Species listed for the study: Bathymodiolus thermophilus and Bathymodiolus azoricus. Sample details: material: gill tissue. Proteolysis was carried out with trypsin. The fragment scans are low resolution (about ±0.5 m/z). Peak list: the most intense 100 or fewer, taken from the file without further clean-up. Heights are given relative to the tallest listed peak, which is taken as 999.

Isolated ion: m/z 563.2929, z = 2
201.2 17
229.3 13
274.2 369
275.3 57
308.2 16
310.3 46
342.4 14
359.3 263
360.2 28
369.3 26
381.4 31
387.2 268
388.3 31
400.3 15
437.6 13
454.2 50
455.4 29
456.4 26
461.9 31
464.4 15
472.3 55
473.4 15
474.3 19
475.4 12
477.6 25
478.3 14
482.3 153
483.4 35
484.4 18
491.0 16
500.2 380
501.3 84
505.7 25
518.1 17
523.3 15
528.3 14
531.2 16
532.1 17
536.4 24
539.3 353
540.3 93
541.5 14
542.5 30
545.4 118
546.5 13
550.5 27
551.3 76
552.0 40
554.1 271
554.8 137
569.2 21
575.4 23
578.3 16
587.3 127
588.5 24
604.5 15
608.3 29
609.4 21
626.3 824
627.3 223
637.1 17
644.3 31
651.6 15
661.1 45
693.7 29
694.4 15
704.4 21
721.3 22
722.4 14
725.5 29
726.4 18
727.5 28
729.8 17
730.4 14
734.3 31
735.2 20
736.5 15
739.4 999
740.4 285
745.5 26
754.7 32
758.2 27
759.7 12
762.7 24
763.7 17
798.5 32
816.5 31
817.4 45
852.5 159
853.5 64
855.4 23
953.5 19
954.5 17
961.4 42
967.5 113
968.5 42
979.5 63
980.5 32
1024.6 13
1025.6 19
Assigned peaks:
| m/z | ion |
|---|---|
| 739.4 | y7 |
| 626.3 | y6 |
| 500.2 | b5 |
| 274.2 | b3 |
| 539.3 | y5 |
| 740.4 | y7 iso1 |
| 554.1 | precursor-H2O(2+) |
| 387.2 | b4 |
| 359.3 | a4 |
| 627.3 | y6 iso1 |
| 852.5 | y8 |
| 482.3 | y4 |
| 587.3 | b6 |
| 967.5 | y9 |
| 540.3 | y5 iso1 |
| 501.3 | b5 iso1 |
| 853.5 | y8 iso1 |
| 979.5 | b10 |
| 310.3 | y2 |
| 968.5 | y9 iso1 |
| 483.4 | y4 iso1 |
| 798.5 | b9-H2O |
| 980.5 | b10 iso1 |
| 381.4 | y3 |
| 816.5 | b9 |
| 644.3 | b7 |
| 388.3 | b4 iso1 |
| 608.3 | y6-H2O |
| 727.5 | b8-H2O |
| 745.5 | b8 |
| 369.3 | b4-H2O |
| 588.5 | b6 iso1 |
| 569.2 | b6-H2O |
Match: TGDILSGTAYK
Probability: 0.99
Other possibilities: none
PTMs: none
Intensity explained: 76%
Backbone bonds with an ion: 9 of 10
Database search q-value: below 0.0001
Precursor neutral mass: 1124.571 Da
Order taken from the database: T1-G2